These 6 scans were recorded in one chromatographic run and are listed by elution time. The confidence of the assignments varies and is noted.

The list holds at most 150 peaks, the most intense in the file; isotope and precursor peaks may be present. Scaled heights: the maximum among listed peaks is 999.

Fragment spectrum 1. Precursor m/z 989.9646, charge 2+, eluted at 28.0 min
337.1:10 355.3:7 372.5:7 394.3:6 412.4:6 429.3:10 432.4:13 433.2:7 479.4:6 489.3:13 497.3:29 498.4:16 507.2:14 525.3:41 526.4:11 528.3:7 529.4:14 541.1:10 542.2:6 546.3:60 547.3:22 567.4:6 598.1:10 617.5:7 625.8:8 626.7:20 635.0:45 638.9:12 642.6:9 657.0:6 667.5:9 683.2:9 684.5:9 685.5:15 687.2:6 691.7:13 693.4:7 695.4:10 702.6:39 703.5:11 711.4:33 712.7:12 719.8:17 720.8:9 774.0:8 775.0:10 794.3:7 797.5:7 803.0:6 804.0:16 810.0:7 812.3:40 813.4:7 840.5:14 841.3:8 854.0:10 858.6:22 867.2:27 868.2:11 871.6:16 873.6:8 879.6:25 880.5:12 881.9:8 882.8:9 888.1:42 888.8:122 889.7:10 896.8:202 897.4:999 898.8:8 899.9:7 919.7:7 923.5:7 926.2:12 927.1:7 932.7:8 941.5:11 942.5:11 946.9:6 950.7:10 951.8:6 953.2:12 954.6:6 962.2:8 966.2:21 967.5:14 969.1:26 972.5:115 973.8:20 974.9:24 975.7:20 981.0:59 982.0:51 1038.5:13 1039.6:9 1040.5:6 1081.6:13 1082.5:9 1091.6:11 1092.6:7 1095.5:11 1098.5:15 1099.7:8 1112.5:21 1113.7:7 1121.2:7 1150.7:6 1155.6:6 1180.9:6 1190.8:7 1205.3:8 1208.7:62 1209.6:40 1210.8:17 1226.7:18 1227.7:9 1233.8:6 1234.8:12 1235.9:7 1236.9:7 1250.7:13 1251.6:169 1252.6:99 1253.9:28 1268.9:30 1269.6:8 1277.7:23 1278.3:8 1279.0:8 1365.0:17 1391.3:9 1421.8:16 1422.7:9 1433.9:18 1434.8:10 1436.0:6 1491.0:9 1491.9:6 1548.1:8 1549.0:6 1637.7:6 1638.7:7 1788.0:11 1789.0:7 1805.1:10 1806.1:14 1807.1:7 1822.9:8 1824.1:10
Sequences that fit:
- GEP(ox)GPSGLP(ox)GPP(ox)GERGGP(ox)GSR (65%)
- GEP(ox)GPSGLP(ox)GP(ox)PGERGGP(ox)GSR (10%)
The peaks do not settle the modification site.
Fragment assignments for the leading candidate:
* 546.3 = y6
* 547.3 = y6 13C
* 635.0 = y13^2+
* 702.6 = y7
* 703.5 = y7 13C
* 711.4 = b8
* 812.3 = y17^2+
* 888.1 = y19-18^2+
* 897.4 = y19^2+
* 981.0 = p-18^2+
* 1251.6 = y13-17
* 1252.6 = y13-17 13C
* 1268.9 = y13
* 1277.7 = b14

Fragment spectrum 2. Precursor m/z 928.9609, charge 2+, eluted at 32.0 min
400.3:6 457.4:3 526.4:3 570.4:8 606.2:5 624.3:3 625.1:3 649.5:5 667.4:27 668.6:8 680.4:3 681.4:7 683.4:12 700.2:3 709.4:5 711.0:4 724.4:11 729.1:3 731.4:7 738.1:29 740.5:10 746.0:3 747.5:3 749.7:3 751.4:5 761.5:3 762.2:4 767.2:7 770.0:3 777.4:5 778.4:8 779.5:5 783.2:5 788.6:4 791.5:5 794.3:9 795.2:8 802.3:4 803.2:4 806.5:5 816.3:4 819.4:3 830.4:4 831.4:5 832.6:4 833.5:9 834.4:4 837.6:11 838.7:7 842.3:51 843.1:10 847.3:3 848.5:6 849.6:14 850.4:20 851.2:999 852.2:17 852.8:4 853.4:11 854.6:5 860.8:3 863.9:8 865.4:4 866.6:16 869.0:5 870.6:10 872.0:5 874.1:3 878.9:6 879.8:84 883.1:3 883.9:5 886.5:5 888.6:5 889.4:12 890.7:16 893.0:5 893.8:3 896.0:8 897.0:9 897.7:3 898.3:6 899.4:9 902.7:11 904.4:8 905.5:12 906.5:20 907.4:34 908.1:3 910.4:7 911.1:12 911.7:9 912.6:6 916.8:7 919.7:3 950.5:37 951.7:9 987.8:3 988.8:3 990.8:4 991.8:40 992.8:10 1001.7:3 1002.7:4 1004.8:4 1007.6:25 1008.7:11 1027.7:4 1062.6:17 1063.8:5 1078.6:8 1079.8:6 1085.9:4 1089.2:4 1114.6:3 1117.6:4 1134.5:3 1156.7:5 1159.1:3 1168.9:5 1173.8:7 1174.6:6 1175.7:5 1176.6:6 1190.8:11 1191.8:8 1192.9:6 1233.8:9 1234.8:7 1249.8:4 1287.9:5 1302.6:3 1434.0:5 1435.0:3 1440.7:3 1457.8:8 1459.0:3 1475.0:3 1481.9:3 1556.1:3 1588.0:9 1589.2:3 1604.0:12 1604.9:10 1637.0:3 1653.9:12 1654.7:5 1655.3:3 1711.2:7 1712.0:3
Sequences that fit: no reliable match

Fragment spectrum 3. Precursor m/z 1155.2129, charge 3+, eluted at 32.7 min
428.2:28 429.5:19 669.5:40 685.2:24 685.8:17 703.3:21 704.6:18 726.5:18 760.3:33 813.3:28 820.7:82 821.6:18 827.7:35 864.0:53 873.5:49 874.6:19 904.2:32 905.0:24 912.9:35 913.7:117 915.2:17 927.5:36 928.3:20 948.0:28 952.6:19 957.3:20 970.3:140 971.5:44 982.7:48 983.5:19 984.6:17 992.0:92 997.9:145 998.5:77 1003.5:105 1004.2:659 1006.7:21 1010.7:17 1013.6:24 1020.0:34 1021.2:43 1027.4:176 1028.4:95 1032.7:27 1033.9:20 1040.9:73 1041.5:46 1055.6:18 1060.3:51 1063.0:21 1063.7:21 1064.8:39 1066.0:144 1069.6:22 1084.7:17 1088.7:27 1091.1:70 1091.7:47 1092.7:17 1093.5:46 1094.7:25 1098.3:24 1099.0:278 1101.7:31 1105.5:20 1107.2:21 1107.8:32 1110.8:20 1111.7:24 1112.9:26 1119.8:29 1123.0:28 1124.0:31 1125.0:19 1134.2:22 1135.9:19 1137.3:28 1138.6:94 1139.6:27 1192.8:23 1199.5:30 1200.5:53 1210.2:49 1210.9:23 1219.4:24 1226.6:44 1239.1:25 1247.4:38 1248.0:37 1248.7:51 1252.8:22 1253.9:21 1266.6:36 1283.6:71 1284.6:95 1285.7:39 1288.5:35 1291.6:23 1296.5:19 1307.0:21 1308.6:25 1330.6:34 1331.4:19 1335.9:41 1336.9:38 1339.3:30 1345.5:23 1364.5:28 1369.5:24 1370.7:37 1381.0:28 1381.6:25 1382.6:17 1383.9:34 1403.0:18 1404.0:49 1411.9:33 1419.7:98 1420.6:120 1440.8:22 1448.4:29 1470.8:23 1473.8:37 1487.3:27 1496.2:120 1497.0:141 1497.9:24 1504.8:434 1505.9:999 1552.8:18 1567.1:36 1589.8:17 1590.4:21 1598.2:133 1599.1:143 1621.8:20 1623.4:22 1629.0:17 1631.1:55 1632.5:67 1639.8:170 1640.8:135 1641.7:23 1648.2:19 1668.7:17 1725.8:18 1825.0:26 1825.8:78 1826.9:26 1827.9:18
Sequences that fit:
- GLVGEP(ox)GPAGSKGESGNKGEP(ox)GSVGAQGPP(ox)GPSGEEGK (70%)
Fragment assignments:
* 703.3 = y7
* 760.3 = y8
* 820.7 = y18^2+
* 873.5 = y9
* 874.6 = y9 13C
* 913.7 = y20^2+
* 970.3 = y10
* 997.9 = b22^2+
* 1003.5 = y33^3+
* 1027.4 = y11
* 1028.4 = y11 13C
* 1063.0 = y23^2+
* 1105.5 = b13-18
* 1199.5 = y26^2+
* 1226.6 = y13
* 1283.6 = y14
* 1419.7 = y31^2+
* 1420.6 = b32-18^2+
* 1496.2 = y33-17^2+ or y33-18^2+
* 1504.8 = y33^2+
* 1639.8 = y18
* 1640.8 = y18 13C
* 1825.8 = y20
* 1826.9 = y20 13C

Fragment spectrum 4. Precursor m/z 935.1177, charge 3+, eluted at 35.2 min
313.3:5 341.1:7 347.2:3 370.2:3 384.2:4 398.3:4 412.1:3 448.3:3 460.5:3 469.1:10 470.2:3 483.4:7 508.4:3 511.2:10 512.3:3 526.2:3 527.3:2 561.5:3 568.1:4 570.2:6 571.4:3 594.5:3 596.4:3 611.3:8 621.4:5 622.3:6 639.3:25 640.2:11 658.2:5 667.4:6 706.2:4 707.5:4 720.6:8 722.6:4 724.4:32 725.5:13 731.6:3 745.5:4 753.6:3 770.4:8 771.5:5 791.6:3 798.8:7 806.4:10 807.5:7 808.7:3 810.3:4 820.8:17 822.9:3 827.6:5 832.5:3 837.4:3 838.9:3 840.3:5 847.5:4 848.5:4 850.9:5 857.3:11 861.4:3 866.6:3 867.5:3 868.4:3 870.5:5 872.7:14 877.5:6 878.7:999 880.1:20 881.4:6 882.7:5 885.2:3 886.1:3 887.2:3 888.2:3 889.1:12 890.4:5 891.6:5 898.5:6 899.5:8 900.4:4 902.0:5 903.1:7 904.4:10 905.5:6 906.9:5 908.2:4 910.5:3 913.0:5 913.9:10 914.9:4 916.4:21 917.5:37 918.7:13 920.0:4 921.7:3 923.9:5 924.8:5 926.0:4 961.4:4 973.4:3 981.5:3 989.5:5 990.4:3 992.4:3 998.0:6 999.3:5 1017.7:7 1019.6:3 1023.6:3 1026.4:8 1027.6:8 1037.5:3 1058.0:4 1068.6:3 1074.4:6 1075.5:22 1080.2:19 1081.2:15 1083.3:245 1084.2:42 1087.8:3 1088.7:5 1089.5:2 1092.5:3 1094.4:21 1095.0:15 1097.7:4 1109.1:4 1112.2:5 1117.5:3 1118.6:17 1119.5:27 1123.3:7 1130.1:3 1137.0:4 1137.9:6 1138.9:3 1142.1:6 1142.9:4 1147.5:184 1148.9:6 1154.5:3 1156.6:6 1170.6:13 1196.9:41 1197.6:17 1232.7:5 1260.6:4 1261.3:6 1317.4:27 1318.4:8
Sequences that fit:
- GIP(ox)GAVGAP(ox)GPAGASGDRGEAGAAGP(ox)SGP(ox)AGPR (5%)
- GIP(ox)GAVGAP(ox)GPAGASGDRGEAGAAGP(ox)SGPAGP(ox)R (5%)
- GIP(ox)GAVGAP(ox)GPAGASGDRGEAGAAGPSGP(ox)AGP(ox)R (5%)
- GIP(ox)GAVGAP(ox)GP(ox)AGASGDRGEAGAAGPSGP(ox)AGPR (5%)
The peaks do not settle the modification site.
Fragment assignments for the leading candidate:
* 724.4 = a9
* 878.7 = y31^3+
* 916.4 = y32^3+
* 1083.3 = y25^2+
* 1147.5 = y27^2+
* 1196.9 = y28^2+
* 1317.4 = y31^2+

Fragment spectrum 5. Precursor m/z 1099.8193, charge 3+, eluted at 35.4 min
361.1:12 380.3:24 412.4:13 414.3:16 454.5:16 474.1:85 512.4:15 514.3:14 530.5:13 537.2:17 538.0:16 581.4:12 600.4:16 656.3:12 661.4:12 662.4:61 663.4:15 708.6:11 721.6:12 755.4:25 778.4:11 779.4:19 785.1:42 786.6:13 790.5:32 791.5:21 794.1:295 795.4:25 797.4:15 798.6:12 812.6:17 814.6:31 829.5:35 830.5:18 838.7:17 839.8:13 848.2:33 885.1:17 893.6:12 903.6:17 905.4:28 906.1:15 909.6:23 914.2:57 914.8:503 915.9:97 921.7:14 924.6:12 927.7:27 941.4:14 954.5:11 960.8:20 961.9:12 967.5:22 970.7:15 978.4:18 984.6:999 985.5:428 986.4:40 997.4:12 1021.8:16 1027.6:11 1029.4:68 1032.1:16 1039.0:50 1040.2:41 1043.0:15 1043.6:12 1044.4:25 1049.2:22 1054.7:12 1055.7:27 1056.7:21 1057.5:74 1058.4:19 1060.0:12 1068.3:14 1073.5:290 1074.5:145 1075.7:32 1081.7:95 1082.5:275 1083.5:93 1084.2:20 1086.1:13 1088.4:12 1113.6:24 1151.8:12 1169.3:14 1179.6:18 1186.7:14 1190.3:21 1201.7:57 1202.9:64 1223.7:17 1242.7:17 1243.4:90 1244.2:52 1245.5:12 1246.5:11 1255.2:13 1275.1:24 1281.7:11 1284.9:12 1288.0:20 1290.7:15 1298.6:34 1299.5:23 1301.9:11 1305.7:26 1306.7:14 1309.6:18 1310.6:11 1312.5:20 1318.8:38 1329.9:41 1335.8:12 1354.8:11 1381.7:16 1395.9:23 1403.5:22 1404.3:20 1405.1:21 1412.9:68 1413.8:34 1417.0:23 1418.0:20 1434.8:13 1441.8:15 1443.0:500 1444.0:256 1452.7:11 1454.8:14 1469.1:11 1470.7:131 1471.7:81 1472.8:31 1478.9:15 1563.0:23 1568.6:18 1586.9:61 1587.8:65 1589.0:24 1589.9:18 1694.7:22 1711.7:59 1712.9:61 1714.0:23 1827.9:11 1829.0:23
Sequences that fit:
- GNNGAP(ox)GNDGAKGDTGAP(ox)GAP(ox)GSQGAP(ox)GLQGMP(ox)GER (35%)
Fragment assignments:
* 474.1 = y4
* 662.4 = y6
* 663.4 = y6 13C
* 790.5 = y7
* 791.5 = y7 13C
* 794.1 = y16^2+
* 795.4 = b9-18
* 914.8 = y19^2+
* 984.6 = b23^2+
* 1049.2 = b24^2+
* 1073.5 = y10
* 1074.5 = y10 13C
* 1201.7 = y12
* 1243.4 = y27^2+
* 1318.8 = b30^2+
* 1412.9 = b32^2+
* 1443.0 = y31^2+
* 1470.7 = b17
* 1471.7 = b17 13C
* 1586.9 = y16
* 1587.8 = y16 13C
* 1711.7 = b20
* 1712.9 = b20 13C

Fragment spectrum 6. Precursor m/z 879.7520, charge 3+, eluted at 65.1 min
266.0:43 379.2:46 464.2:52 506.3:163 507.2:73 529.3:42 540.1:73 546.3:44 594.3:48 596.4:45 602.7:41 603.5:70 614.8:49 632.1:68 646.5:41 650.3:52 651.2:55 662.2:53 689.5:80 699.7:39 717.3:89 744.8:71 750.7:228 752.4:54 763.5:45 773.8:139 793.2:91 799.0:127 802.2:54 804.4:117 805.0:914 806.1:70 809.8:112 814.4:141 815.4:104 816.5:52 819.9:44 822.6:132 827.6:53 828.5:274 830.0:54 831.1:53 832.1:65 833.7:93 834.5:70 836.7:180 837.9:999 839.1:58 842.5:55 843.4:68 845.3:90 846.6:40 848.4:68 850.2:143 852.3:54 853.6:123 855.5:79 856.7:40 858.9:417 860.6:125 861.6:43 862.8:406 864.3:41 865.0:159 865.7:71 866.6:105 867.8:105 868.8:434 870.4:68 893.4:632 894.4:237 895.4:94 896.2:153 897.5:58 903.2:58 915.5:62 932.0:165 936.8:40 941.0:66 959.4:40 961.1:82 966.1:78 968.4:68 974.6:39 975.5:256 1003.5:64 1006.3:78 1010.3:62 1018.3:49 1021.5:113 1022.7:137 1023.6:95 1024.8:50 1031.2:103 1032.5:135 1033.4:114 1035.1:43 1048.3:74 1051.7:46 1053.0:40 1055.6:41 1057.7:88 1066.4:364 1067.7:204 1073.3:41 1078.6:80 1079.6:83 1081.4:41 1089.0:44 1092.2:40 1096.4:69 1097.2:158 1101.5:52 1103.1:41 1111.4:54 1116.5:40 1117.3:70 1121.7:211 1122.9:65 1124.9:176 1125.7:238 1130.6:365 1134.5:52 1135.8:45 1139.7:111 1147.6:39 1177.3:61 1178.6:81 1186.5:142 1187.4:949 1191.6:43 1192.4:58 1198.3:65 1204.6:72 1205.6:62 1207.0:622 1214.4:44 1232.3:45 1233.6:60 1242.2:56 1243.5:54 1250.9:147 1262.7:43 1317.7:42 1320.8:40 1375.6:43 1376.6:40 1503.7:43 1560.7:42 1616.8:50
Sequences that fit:
- (cam)-HQIQSYTC(cam)EIDALKGTNDSLMR (55%)
- H(cam)QIQSYTC(cam)EIDALKGTNDSLMR (15%)
The peaks do not settle the modification site.
Fragment assignments for the leading candidate:
* 506.3 = y4
* 507.2 = y4 13C
* 651.2 = b5
* 814.4 = b6
* 893.4 = y8
* 894.4 = y8 13C
* 897.5 = b7-18
* 915.5 = b7
* 1021.5 = y9
* 1066.4 = b18^2+
* 1134.5 = y10
* 1186.5 = b9-18
* 1204.6 = b9
* 1317.7 = b10
* 1320.8 = y12
* 1503.7 = b12
* 1616.8 = b13

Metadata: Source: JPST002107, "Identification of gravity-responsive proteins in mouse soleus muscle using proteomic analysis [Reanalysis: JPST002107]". Species sampled: Mus musculus. Sample conditions: strain: C57BL/6J; material: soleus muscle; treatment: hypergravity. Proteins were proteolysed with trypsin. Acquisition was done on LTQ Orbitrap Elite. Expect fragment mass errors of up to 0.5 m/z.